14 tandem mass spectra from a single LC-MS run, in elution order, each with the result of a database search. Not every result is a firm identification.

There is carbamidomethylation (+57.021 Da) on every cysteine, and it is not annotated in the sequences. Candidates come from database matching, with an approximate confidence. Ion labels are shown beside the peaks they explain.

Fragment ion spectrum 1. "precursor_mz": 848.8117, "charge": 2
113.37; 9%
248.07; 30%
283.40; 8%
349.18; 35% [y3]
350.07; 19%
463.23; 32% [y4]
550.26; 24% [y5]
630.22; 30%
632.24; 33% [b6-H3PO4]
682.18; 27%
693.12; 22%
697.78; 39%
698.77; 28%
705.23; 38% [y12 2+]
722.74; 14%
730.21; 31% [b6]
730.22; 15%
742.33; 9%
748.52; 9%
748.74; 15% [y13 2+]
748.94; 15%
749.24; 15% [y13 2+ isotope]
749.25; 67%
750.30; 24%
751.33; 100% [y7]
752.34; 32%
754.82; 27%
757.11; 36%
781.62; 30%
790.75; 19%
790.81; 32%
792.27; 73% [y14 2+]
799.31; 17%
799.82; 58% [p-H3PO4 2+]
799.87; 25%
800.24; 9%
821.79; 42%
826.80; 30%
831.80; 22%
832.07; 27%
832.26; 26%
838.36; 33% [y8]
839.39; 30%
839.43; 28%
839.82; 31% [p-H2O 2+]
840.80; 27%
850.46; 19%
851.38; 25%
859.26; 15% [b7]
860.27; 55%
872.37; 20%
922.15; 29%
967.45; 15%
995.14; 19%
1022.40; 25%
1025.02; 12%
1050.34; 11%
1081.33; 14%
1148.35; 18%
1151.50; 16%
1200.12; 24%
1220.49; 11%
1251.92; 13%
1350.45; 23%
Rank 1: ISSCS[+79.9663]DESSNSNSSR
ID confidence: fairly high
Molecular formula: C58H98N21O34PS | Intensity explained: 31% | Taxon: Homo sapiens

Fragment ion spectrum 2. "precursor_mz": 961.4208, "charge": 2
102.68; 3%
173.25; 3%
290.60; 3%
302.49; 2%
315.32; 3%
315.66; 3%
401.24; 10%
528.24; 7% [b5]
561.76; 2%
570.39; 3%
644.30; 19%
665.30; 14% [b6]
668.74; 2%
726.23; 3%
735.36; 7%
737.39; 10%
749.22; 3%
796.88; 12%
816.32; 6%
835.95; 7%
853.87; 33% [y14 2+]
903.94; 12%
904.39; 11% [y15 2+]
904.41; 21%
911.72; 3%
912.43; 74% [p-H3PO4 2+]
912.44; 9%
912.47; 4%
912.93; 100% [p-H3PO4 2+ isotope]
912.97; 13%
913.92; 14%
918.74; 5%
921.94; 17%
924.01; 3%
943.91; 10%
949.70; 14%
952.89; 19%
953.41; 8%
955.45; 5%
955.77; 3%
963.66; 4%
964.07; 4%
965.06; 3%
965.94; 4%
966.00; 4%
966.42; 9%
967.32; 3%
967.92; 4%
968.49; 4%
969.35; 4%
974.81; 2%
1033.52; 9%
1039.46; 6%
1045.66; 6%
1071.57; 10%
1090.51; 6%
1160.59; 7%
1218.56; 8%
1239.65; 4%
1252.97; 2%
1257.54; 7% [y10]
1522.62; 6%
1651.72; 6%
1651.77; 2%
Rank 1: NTPSQHSHSIQHS[+79.9663]PER
ID confidence: medium
Other candidates: NTPSQHSHS[+79.9663]IQHSPER (very low)
Taxon: Homo sapiens

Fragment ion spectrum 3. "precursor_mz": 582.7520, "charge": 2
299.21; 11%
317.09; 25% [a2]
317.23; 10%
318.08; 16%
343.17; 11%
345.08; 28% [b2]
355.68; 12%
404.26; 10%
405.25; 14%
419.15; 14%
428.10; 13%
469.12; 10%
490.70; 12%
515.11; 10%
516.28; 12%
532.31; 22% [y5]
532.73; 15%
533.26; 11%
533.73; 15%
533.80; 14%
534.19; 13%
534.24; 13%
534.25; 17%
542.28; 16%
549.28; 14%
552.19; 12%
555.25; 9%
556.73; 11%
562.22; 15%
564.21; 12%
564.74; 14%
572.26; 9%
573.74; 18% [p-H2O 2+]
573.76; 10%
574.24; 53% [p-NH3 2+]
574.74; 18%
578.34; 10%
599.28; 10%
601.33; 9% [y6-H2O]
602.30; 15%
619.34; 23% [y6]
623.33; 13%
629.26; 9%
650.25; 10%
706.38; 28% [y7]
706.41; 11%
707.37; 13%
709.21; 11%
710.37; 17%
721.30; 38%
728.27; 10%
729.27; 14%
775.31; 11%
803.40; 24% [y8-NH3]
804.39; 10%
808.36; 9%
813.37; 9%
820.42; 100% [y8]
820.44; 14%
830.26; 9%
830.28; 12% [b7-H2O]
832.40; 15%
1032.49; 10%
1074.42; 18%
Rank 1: TY[+79.9663]NSSQSIGK
ID confidence: fairly high
Molecular formula: C45H74N13O21P | Intensity explained: 33% | Taxon: Homo sapiens

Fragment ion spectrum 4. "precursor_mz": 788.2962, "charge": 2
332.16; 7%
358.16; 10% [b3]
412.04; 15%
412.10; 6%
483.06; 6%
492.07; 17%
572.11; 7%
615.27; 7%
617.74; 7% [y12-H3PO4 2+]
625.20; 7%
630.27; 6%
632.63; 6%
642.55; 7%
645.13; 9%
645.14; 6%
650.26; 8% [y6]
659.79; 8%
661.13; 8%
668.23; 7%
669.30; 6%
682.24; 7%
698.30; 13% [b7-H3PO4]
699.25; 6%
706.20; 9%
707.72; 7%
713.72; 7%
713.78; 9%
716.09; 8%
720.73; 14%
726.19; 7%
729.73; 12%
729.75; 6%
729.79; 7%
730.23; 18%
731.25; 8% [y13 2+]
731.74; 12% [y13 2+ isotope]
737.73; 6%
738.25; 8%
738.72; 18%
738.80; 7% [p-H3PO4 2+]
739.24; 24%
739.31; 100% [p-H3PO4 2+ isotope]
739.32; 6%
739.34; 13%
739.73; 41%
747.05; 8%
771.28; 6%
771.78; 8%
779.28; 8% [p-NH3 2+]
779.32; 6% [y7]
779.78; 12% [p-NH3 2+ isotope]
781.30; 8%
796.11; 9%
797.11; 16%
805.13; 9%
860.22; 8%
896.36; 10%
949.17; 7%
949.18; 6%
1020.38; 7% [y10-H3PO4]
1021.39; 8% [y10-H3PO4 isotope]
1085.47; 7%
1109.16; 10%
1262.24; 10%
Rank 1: IEDVGS[+79.9663]DEEDDSGK as its M+1 isotope
ID confidence: fairly high
Molecular formula: C58H92N15O34P | Intensity explained: 29%

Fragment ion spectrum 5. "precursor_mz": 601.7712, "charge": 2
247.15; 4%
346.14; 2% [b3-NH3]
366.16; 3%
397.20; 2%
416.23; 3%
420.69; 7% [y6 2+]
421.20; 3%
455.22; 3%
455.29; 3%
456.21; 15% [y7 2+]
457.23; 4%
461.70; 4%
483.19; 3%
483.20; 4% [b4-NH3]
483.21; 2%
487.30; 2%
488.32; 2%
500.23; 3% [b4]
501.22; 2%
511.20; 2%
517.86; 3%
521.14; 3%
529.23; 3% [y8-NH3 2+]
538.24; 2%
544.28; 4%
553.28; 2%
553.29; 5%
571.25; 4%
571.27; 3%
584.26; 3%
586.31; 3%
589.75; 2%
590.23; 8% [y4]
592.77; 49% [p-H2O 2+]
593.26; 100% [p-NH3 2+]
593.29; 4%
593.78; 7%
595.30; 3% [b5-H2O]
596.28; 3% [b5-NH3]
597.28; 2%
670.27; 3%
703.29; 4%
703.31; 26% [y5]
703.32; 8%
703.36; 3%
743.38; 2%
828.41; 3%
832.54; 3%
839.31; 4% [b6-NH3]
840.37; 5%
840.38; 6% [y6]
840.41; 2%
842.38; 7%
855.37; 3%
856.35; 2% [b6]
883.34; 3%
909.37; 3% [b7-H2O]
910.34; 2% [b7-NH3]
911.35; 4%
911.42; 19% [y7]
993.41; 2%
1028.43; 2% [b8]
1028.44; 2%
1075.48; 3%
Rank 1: QYAHIY[+79.9663]ATR
ID confidence: high
Molecular formula: C51H76N15O17P | Intensity explained: 64% | Taxon: Homo sapiens

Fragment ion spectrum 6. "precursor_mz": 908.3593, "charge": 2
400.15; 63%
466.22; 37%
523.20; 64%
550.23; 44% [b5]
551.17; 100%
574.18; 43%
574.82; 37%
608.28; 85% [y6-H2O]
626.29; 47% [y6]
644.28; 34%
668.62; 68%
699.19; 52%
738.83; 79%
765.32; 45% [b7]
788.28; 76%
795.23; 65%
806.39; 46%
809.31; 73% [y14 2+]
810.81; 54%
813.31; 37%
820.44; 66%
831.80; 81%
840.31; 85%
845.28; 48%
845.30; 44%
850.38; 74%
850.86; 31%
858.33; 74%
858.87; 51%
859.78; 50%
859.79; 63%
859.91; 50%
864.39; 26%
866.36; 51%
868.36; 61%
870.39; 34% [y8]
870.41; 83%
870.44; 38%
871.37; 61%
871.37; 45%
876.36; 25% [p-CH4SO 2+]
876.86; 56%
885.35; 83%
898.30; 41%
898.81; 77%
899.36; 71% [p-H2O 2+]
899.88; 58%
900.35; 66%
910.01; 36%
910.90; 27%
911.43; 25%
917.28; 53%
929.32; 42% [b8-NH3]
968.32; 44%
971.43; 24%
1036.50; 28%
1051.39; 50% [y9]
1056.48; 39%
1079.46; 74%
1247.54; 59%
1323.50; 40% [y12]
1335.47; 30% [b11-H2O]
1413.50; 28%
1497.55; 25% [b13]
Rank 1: TPMYGSQT[+79.9663]PM[+15.9949]YGSGSR
ID confidence: very low
Other candidates: TPMYGS[+79.9663]QTPM[+15.9949]YGSGSR (very low); TPMYGSQTPM[+15.9949]Y[+79.9663]GSGSR (very low); TPMY[+79.9663]GSQTPM[+15.9949]YGSGSR (very low)
Taxon: Homo sapiens

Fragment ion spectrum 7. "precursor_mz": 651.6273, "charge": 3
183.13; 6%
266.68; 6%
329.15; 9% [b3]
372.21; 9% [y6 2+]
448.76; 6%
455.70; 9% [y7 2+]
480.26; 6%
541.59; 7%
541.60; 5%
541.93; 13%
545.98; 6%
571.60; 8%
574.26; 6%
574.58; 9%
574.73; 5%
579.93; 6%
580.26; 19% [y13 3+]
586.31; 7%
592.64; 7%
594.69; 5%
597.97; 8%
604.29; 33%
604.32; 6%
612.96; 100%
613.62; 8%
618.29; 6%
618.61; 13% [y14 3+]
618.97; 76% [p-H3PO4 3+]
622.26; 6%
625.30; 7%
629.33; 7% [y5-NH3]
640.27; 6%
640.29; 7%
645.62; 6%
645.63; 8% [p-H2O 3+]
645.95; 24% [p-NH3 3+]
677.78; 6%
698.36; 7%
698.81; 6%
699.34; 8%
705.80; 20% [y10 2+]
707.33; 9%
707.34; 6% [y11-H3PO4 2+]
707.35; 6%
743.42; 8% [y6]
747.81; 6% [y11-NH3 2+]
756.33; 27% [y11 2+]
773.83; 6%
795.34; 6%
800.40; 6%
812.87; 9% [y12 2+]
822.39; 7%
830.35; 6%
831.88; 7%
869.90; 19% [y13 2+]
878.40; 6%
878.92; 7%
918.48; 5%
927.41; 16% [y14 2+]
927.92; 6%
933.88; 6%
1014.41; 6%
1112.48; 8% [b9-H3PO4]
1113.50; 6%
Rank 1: VDNLTY[+79.9663]RTS[+79.9663]PDSLRR
ID confidence: medium
Other candidates: VDNLTYRT[+79.9663]S[+79.9663]PDSLRR (very low); VDNLTY[+79.9663]RT[+79.9663]SPDSLRR (very low)
Taxon: Homo sapiens

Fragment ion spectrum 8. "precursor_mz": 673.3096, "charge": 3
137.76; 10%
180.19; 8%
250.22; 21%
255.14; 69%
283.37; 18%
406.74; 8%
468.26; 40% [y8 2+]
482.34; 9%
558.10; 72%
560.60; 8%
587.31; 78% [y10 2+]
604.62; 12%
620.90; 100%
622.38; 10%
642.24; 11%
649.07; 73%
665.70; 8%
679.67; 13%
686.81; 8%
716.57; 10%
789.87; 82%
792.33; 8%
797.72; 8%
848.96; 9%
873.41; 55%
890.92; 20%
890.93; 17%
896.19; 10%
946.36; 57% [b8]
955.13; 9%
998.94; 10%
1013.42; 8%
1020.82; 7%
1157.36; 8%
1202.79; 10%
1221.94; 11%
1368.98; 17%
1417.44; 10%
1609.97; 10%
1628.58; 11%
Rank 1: DSAY[+79.9663]QSITHYRPVSASR
ID confidence: very low
Other candidates: DS[+79.9663]AYQSITHYRPVSASR (very low); DSAYQS[+79.9663]ITHYRPVSASR (very low)

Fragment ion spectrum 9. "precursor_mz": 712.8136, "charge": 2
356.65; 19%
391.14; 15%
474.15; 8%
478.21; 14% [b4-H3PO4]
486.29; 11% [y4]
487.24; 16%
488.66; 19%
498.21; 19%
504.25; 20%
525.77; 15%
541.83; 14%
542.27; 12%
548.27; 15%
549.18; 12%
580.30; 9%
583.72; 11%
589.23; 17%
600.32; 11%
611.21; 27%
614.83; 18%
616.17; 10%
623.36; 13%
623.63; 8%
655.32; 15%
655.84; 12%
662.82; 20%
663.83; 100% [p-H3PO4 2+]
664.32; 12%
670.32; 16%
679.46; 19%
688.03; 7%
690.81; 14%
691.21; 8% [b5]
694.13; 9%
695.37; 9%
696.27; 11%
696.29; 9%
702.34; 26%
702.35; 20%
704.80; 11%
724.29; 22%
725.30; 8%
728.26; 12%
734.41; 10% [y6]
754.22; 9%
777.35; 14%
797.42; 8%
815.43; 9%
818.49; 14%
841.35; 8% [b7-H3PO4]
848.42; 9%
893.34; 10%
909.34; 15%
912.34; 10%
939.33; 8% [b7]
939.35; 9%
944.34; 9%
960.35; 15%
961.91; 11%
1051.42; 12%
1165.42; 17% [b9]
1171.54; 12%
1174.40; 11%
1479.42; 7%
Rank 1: RHDS[+79.9663]DTFPELK
ID confidence: fairly high
Molecular formula: C58H90N17O23P | Intensity explained: 19% | Taxon: Homo sapiens

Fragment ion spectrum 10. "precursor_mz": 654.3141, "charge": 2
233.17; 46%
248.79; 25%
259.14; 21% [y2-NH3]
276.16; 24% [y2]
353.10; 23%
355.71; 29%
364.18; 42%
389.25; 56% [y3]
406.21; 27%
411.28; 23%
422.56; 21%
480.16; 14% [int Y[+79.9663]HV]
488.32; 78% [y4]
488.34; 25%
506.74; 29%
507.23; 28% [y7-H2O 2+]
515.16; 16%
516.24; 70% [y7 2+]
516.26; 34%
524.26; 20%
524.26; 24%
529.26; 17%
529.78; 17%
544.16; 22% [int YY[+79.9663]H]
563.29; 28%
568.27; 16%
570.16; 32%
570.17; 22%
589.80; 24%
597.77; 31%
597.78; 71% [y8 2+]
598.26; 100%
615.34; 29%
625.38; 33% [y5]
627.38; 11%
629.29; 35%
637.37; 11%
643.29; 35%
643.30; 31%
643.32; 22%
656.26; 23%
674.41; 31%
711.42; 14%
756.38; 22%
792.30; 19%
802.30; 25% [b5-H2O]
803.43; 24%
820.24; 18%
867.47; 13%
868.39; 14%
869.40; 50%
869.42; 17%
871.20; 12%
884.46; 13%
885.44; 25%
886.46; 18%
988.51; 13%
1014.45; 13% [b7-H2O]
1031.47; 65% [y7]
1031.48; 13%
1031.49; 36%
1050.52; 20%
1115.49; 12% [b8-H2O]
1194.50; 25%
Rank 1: IYYY[+79.9663]HVITR
ID confidence: fairly high
Other candidates: IYY[+79.9663]YHVITR (very low)
Molecular formula: C60H87N14O17P | Intensity explained: 30% | Taxon: Homo sapiens

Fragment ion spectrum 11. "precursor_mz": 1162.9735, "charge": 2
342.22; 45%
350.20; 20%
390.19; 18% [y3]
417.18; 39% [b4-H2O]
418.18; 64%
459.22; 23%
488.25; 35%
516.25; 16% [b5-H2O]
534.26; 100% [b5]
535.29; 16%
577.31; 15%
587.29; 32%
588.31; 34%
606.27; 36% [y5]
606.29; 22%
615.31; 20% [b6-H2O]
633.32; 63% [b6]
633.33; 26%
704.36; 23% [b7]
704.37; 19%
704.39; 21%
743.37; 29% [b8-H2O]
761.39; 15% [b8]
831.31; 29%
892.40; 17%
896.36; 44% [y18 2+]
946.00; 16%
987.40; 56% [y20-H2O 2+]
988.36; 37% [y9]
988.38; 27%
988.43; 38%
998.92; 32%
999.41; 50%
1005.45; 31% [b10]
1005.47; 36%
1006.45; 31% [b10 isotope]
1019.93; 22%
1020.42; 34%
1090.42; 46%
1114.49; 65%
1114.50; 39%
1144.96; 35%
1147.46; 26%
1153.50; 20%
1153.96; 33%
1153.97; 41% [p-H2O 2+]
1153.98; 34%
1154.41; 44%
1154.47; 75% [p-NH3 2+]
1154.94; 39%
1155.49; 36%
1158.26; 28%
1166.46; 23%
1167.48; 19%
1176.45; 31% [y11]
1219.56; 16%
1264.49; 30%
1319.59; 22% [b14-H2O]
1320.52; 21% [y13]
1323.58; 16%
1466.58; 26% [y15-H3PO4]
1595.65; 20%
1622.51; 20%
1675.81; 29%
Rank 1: ADFTVVAGDEGSSTTGGS[+79.9663]SEENK
ID confidence: low
Other candidates: ADFTVVAGDEGSSTT[+79.9663]GGSSEENK (very low); ADFTVVAGDEGSSTTGGSS[+79.9663]EENK (very low)
Taxon: Homo sapiens

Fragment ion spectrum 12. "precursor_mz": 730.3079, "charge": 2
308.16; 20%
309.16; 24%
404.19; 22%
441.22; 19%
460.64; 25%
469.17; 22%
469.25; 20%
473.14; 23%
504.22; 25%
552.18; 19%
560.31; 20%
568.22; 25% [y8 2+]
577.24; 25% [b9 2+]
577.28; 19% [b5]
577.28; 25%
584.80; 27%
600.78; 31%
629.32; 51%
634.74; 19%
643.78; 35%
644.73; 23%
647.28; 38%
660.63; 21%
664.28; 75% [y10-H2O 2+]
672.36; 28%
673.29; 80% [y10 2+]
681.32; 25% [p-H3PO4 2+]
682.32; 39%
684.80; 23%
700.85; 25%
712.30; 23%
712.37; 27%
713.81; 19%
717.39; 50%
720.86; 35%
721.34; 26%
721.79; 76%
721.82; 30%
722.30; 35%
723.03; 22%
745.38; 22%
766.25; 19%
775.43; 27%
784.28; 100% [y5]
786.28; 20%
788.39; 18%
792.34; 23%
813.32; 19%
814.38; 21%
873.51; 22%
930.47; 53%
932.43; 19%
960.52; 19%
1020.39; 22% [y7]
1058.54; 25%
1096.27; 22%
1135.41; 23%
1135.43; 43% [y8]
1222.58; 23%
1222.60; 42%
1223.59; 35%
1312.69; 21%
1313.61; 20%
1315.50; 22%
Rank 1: NPIDHVSFY[+79.9663]CK
ID confidence: high
Molecular formula: C62H91N16O21PS | Intensity explained: 22% | Taxon: Homo sapiens

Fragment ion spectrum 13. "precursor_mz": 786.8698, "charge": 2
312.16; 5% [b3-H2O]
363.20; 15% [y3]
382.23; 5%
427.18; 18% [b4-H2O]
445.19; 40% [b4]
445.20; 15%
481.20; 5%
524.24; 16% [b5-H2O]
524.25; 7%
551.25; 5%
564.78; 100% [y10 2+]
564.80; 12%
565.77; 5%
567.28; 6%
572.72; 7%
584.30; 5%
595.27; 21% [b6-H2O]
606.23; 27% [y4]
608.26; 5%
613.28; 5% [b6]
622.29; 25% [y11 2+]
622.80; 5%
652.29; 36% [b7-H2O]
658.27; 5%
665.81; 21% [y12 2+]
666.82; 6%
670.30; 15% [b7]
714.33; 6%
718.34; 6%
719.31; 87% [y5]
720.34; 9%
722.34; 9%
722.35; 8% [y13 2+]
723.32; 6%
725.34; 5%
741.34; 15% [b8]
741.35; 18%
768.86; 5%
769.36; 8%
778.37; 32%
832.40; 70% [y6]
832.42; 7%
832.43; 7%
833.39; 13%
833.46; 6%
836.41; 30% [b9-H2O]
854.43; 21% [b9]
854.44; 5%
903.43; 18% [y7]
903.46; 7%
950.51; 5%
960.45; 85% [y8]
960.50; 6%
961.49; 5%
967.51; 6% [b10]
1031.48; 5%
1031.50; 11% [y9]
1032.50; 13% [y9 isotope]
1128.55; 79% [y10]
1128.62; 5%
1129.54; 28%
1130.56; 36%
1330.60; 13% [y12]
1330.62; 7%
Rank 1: ELSDPAGAIIY[+79.9663]TSR
ID confidence: high
Molecular formula: C65H106N17O26P | Intensity explained: 70% | Taxon: Homo sapiens

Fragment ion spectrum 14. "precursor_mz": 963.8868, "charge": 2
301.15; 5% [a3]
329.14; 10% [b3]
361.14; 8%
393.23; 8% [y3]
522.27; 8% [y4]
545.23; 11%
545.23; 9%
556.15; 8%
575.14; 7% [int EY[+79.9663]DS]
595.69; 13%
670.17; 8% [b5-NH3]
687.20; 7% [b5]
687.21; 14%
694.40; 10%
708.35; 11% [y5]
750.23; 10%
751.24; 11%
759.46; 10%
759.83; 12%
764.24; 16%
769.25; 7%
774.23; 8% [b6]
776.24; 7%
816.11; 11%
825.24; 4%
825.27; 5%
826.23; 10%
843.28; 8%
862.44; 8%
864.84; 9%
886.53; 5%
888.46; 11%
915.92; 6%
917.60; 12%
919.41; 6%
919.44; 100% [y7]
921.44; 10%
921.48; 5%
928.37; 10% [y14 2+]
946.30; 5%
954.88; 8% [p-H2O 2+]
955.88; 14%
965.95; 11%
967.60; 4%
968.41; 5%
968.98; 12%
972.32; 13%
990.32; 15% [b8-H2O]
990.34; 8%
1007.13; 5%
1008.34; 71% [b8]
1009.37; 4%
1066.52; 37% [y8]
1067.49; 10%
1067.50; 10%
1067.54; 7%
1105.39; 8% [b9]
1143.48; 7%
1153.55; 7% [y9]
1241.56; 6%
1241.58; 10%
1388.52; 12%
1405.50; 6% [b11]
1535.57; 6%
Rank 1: AQEY[+79.9663]DSSFPNWEFAR
ID confidence: high
Molecular formula: C84H112N21O30P | Intensity explained: 45% | Taxon: Homo sapiens

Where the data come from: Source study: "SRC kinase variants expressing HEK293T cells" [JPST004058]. The sample is from Homo sapiens. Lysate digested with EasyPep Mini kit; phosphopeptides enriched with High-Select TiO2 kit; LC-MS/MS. The sample: strain: HEK293T; material: cell lysate; extract: TiO2 phosphopeptide enrichment. Digestion was done with trypsin.